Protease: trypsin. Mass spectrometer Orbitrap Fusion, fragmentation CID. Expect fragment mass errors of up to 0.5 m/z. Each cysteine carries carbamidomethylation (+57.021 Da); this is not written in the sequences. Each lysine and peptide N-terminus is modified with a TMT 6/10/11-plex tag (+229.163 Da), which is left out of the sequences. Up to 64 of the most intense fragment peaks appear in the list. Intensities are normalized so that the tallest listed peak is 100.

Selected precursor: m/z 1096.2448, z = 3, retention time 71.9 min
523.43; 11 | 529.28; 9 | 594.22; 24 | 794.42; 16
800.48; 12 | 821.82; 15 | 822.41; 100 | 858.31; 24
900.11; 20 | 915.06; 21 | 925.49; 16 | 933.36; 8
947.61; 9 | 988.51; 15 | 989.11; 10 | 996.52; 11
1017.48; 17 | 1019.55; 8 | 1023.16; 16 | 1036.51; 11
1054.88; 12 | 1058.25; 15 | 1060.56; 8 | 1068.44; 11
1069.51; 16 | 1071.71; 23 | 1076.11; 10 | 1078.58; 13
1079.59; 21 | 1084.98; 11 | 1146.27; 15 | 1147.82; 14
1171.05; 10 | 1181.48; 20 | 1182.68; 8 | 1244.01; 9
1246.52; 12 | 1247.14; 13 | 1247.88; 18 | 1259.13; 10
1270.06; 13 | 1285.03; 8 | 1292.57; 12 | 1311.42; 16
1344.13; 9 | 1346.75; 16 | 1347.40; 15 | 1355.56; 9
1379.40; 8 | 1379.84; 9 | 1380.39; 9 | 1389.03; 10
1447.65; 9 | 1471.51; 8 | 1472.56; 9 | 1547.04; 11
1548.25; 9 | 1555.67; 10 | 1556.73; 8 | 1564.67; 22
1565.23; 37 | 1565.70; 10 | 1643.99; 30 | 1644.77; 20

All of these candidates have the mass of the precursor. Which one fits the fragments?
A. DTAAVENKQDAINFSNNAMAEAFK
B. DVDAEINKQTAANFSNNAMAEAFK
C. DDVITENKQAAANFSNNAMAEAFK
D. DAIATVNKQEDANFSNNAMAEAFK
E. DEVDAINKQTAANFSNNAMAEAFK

DAIATVNKQEDANFSNNAMAEAFK (D). Matches among the b and y ions: 14 for A, 17 for B, 16 for C, 21 for D and 17 for E.

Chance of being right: 99%
Assignments: 523.43 y(2); 529.28 b(3); 594.22 y(3); 794.42 y(5); 800.48 b(6); 822.41 y(13)++ or b(11)++; 858.31 b(12)++; 915.06 b(13)++; 925.49 y(6); 988.51 b(14)++; 996.52 y(7); 1023.16 b(15)-H2O++; 1146.27 b(17)++; 1181.48 b(18)++; 1244.01 y(18)++; 1247.14 b(19)++; 1344.13 y(20)++; 1347.40 b(21)++; 1379.84 y(21)++; 1643.99 b(11) or y(13)